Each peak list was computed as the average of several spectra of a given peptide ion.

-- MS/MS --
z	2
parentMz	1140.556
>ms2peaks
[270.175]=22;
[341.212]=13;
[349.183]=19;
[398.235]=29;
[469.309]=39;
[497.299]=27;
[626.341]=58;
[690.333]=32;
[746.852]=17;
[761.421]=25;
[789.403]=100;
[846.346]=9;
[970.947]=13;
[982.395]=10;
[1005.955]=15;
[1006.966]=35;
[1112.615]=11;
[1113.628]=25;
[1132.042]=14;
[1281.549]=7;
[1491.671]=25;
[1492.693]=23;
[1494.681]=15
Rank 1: GLVAGVEYPLLADHMSDYMAK
Estimated probability: 0.99
Alternatives: n/a
PTMs: none; Elemental formula: C102H158N24O31S2; Intensity explained: 71%
What each peak is: {"270.175": "b3", "341.212": "b4", "349.183": "y3", "398.235": "b5", "469.309": "a6", "497.299": "b6", "626.341": "b7", "789.403": "b8", "982.395": "y8", "1005.955": "y18^2", "1112.615": "b11", "1132.042": "precursor-17^2", "1281.549": "y11", "1491.671": "y13", "1492.693": "y13 13C"}

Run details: Sample origin: Zea mays. Fragmentation by CID.